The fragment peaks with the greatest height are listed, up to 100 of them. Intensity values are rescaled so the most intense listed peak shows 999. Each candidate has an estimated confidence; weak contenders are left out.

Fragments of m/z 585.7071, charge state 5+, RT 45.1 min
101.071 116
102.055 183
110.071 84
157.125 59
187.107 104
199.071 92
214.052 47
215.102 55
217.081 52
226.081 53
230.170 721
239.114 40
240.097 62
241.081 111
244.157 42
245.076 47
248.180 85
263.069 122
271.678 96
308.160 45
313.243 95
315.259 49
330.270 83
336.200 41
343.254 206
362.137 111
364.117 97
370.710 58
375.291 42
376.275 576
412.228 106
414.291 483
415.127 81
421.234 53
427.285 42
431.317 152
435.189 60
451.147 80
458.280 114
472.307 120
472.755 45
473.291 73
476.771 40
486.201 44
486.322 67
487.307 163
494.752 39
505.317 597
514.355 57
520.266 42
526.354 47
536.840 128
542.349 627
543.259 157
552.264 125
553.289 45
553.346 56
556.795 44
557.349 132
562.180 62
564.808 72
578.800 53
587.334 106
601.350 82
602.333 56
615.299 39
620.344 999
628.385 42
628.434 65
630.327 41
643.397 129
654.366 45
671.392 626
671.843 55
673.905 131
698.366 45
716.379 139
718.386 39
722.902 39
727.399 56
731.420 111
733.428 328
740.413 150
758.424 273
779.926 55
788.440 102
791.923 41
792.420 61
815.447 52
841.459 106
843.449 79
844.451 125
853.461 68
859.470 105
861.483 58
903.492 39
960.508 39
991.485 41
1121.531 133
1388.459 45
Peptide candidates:
1. (+229.16)-LAQESTM(+15.99)DVENDK(+229.16)QQLDEK(+229.16)	almost certain
Mods: a TMT 6/10/11-plex tag on the N-terminus, oxidation on M7, a TMT 6/10/11-plex tag on K13 and a TMT 6/10/11-plex tag on K19 | Calculated mass: 2923.5053 Da | Precursor mass error: -2.1 ppm | Explained intensity: 69% | Cleavages seen: 15 of 18 | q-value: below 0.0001 | From protein: Myosin-1 (Myh1, Q5SX40) | Residues: 1068-1086 | Observed mass: 2923.499 Da
Interpreted peaks: 101.07 = imm(Q); 102.06 = imm(E); 187.11 = internal DV-CO; 199.07 = internal ES-H2O; 215.10 = internal DV; 217.08 = internal ES; 230.17 = tag ion; 244.16 = y2-H2O++; 245.08 = internal DE; 263.07 = internal M(+15.99)D; 315.26 = a1; 343.25 = b1; 362.14 = internal M(+15.99)DV; 364.12 = internal TM(+15.99)D; 376.28 = y1; 414.29 = b2; 451.15 = internal STM(+15.99)D; 473.29 = internal DK(+229.16); 486.32 = internal K(+229.16)Q; 487.31 = y2-H2O; 505.32 = y2; 514.36 = a3; 542.35 = b3; 587.33 = internal NDK(+229.16); 601.35 = internal DK(+229.16)Q; 602.33 = y3-H2O; 620.34 = y3; 643.40 = a4; 654.37 = b4-NH3; 671.39 = b4; 673.91 = y7++; 716.38 = internal ENDK(+229.16); 722.90 = y8-NH3++; 731.42 = y8++; 733.43 = y4; 740.41 = b5-H2O; 758.42 = b5; 779.93 = y9-NH3++; 788.44 = y9++; 841.46 = b6-H2O; 859.47 = b6; 861.48 = y5; 1121.53 = b8

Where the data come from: Material from Mus musculus was analysed. Enzyme: trypsin. Spectra were acquired on Orbitrap Fusion Lumos.